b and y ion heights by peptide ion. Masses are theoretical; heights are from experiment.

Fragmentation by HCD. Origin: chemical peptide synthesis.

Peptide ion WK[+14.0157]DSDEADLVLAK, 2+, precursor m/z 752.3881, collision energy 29
```
(147.113, 40.0) = y1
(218.150, 65.0) = y2
(329.197, 18.0) = b2
(331.234, 67.0) = y3
(430.302, 14.0) = y4
(444.224, 15.0) = b3
(481.199, 18.0) = b8 2+
(531.256, 3.0) = b4
(537.741, 41.0) = b9 2+
(543.386, 41.0) = y5
(587.275, 39.0) = b10 2+
(643.817, 13.0) = b11 2+
(646.283, 40.0) = b5
(658.413, 5.0) = y6
(659.348, 46.0) = y12 2+
(679.335, 6.0) = b12 2+
(729.451, 9.0) = y7
(775.326, 11.0) = b6
(846.363, 11.0) = b7
(858.493, 30.0) = y8
(961.390, 66.0) = b8
(973.520, 7.0) = y9
(1060.552, 21.0) = y10
(1074.474, 73.0) = b9
(1173.542, 100.0) = b10
(1175.579, 73.0) = y11
(1286.626, 46.0) = b11
(1317.690, 3.0) = y12
(1357.663, 30.0) = b12
```

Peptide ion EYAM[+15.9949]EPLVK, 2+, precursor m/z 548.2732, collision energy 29
```
(147.113, 83.0) = y1
(246.181, 47.0) = y2
(293.113, 19.0) = b2
(359.265, 11.0) = y3
(364.150, 5.0) = b3
(366.702, 15.0) = y6 2+
(402.220, 34.0) = y7 2+
(456.318, 96.0) = y4
(483.752, 18.0) = y8 2+
(585.361, 53.0) = y5
(732.396, 63.0) = y6
(803.433, 100.0) = y7
(966.496, 4.0) = y8
```

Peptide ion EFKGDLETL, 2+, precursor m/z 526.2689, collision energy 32
```
(132.102, 64.0) = y1
(233.150, 100.0) = y2
(277.118, 4.0) = b2
(405.213, 3.0) = b3
(462.235, 3.0) = b4
(577.262, 11.0) = b5
(690.346, 17.0) = b6
(775.420, 13.0) = y7
(819.388, 27.0) = b7
(920.436, 9.0) = b8
```

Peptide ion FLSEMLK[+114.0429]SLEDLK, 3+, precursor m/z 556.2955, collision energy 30
```
(147.113, 29.0) = y1
(260.197, 34.0) = y2
(261.160, 26.0) = b2
(375.224, 10.0) = y3
(473.764, 9.0) = y7 2+
(504.266, 17.0) = y4
(530.306, 14.0) = y8 2+
(595.826, 27.0) = y9 2+
(617.350, 12.0) = y5
(646.831, 17.0) = b10 2+
(703.863, 40.0) = y11 2+
(704.383, 100.0) = y6
(760.405, 15.0) = y12 2+
(946.520, 36.0) = y7
(1059.604, 11.0) = y8
(1190.645, 11.0) = y9
```

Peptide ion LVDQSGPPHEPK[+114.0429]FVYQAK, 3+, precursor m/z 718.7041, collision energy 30
```
(147.113, 13.0) = y1
(213.160, 77.0) = b2
(218.150, 26.0) = y2
(328.187, 30.0) = b3
(346.208, 18.0) = y3
(456.245, 4.0) = b4
(509.272, 32.0) = y4
(543.277, 6.0) = b5
(547.803, 27.0) = y8 2+
(608.340, 12.0) = y5
(680.854, 13.0) = y10 2+
(729.380, 15.0) = y11 2+
(755.409, 14.0) = y6
(777.907, 69.0) = y12 2+
(806.418, 50.0) = y13 2+
(849.934, 70.0) = y14 2+
(904.952, 10.0) = b15 2+
(913.963, 15.0) = y15 2+
(971.476, 100.0) = y16 2+
(1021.010, 13.0) = y17 2+
(1094.599, 63.0) = y8
(1223.642, 15.0) = y9
(1457.754, 11.0) = y11
```

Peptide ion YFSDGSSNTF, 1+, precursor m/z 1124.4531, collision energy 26
```
(267.134, 11.0) = y2
(311.139, 23.0) = b2
(381.177, 12.0) = y3
(398.171, 10.0) = b3
(468.209, 10.0) = y4
(555.241, 12.0) = y5
(570.219, 26.0) = b5
(612.262, 42.0) = y6
(657.251, 43.0) = b6
(727.289, 33.0) = y7
(744.284, 33.0) = b7
(814.321, 90.0) = y8
(858.326, 62.0) = b8
(959.374, 100.0) = b9
(961.390, 18.0) = y9
```